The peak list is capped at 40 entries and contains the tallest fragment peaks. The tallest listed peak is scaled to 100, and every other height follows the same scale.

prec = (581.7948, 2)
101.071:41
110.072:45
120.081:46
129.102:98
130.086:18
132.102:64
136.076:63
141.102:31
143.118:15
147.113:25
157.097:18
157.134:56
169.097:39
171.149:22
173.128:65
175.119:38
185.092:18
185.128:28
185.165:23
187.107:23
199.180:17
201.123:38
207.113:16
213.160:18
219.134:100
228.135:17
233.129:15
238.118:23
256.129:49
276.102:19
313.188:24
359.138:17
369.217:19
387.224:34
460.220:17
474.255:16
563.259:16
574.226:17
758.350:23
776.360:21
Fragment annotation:
m/z 219.134: y2
m/z 132.102: y1
m/z 157.134: a2
m/z 256.129: int SPA
m/z 101.071: imm(Q)
m/z 201.123: y2-H2O
m/z 387.224: y4
m/z 185.128: b2
m/z 313.188: b3
m/z 758.350: b7-H2O
m/z 238.118: int SPA-H2O
m/z 776.360: b7
m/z 369.217: y4-H2O
m/z 460.220: b4
m/z 474.255: y5
Candidate peptides:
  AIQM(ox)TQSPASL (confidence 99%)
Molecular formula: C48H83N13O18S
Calculated mass: 1161.5700 Da
Mass error: +4.4 ppm
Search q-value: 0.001
Precursor neutral mass: 1161.575 Da
Peptide ends: one end was not made by the enzyme
Order not fixed by the main ion series: A1-I2, T5-Q6, P8-A9

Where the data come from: Material from Sus scrofa domesticus was analysed. The sample: strain: primary endometrial cells; material: extracellular vesicles from cell culture medium; medium: DMEM without fetal bovine serum. enzyme=trypsin. Mass spectrometer used: Q Exactive.